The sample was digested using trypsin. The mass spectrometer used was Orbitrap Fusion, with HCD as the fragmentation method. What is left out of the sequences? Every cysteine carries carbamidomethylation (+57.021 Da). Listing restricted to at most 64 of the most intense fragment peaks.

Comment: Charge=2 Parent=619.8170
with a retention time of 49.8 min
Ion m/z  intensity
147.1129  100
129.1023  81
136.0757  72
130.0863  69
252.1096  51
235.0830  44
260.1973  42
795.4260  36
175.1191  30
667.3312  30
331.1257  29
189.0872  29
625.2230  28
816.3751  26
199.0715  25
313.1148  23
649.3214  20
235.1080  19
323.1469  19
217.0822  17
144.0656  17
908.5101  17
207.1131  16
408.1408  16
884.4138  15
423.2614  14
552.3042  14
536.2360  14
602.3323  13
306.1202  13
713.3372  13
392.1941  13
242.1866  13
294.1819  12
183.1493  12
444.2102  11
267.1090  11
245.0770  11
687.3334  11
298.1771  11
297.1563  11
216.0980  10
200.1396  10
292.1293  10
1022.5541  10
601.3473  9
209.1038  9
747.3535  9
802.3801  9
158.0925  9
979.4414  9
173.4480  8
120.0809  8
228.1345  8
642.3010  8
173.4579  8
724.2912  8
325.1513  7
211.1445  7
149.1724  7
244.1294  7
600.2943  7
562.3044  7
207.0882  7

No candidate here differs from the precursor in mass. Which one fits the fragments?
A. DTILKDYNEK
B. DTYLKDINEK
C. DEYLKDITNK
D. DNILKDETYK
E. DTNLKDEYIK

Choose E, DTNLKDEYIK. Match counts for b and y ions: 4 for A, 4 for B, 5 for C, 3 for D and 15 for E.

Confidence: firm, 99%
Marked peaks:
mz,ion
147.11,y1
129.10,y1-H2O
136.08,imm(Y)
130.09,y1-NH3
260.20,y2
795.43,y6
667.33,y5
331.13,b3
189.09,a2
816.38,b7
199.07,b2-H2O
313.11,b3-H2O
649.32,y5-H2O
217.08,b2
908.51,y7
408.14,int DEY
423.26,y3
552.30,y4
536.24,int KDEY
242.19,y2-H2O
444.21,b4
245.08,int DE
687.33,b6
216.10,int TN
200.14,int NL-CO
1022.55,y8
979.44,b8
228.13,int NL
244.13,int KD
562.30,y9++
Likely interfering peptide: NHAYGVAYVHENEDIK (3+, m/z 620.30): b2 252.11, b3 323.15, b6 642.30, b7 713.34, y6 747.35, y7 884.41